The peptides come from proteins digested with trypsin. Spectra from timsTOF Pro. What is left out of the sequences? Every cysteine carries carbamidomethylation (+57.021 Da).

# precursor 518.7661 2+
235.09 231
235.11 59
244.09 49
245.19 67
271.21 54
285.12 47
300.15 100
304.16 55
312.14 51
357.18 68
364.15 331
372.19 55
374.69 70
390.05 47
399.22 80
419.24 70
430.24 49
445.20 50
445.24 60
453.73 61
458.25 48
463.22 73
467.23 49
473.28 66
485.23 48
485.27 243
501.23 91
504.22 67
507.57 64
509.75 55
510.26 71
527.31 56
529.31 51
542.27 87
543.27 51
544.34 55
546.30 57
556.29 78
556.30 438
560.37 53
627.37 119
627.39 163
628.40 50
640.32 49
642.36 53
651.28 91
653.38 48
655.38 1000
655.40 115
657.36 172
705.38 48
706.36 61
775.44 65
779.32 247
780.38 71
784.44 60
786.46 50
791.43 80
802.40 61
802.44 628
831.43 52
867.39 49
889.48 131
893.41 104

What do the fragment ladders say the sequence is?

The precursor at m/z 518.7661, charge 2+, has a neutral mass of 1035.518 Da.

The b-ion series, read from the N-terminus, with a start of 1.007 (one proton):
b 372.19: +371.18 = an open gap
b 485.27: +113.08 = L/I
b 556.30: +71.03 = A
b 655.38: +99.08 = V
b 802.44: +147.06 = F
b 889.48: +87.04 = S
Last b -> MH+ - H2O (whole peptide): 129.03 = E

So far the sequence reads [371.18 Da]LAVFSE, with masses in place of the unread parts. L stands for leucine or isoleucine, which have the same mass.

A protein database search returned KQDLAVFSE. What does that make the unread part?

- KQD: calculated 371.180, observed 371.18
Total: 1035.524 Da calculated, 1035.518 Da from the precursor.

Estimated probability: 0.99
Ion assignments:
| m/z | ion |
|---|---|
| 235.09 | y2 |
| 235.11 | internal FS |
| 300.15 | internal DLA |
| 357.18 | internal QDL |
| 364.15 | y3-H2O |
| 372.19 | b3 |
| 445.24 | b8 2+ |
| 463.22 | y4-H2O |
| 485.27 | b4 |
| 510.26 | precursor-NH3 2+ |
| 556.30 | b5 |
| 655.38 | b6 |
| 780.38 | y7 |
| 784.44 | b7-H2O |
| 802.44 | b7 |
| 889.48 | b8 |